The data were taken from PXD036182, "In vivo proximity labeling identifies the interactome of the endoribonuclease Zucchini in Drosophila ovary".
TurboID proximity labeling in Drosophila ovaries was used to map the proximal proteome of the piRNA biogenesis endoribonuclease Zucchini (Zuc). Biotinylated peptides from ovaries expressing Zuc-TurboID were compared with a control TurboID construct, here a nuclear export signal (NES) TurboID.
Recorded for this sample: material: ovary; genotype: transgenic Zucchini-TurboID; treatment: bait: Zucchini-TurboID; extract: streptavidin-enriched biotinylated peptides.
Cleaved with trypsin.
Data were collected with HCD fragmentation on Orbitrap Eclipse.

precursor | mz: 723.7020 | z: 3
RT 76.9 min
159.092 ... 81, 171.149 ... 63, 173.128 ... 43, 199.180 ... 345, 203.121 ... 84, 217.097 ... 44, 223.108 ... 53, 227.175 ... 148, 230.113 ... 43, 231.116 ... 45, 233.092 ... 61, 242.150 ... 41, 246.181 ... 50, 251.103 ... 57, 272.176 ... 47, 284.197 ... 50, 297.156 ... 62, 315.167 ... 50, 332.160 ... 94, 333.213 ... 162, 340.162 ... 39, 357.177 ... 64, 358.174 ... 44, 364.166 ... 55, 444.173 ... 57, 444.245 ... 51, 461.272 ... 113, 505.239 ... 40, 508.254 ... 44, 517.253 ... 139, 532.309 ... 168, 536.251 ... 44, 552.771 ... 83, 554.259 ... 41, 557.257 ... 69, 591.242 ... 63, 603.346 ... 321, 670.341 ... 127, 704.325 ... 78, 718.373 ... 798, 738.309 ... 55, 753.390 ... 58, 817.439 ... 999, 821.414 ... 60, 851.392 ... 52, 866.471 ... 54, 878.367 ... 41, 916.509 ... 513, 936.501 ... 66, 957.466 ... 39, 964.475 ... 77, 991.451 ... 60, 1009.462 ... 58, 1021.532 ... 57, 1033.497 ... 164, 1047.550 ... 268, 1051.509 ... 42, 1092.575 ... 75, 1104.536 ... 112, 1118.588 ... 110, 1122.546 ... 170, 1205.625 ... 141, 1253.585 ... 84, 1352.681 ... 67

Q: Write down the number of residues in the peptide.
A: 21 amino acid residues.

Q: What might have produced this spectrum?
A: IIGADAEFFSAMVVDAAQSVK, very high

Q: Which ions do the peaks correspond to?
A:
  199.180 a_2
  203.121 internal MV-CO
  227.175 b_2
  231.116 internal MV
  242.150 internal IGA
  246.181 y_2
  284.197 b_3
  297.156 internal QSV-H2O
  315.167 internal QSV
  333.213 y_3
  357.177 internal IGAD
  358.174 internal AAQS
  444.245 y_4-NH3
  461.272 y_4
  532.309 y_5
  603.346 y_6
  670.341 b_7
  718.373 y_7
  817.439 y_8
  916.509 y_9
  964.475 b_9
  1033.497 b_10-H2O
  1047.550 y_10
  1051.509 b_10
  1104.536 b_11-H2O
  1118.588 y_11
  1122.546 b_11
  1205.625 y_12
  1253.585 b_12

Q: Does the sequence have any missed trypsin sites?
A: Missed cleavages: none.

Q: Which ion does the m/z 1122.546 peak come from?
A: The peak at m/z 1122.546 belongs to b_11, i.e. the first 11 residues (IIGADAEFFSA), charge 1+.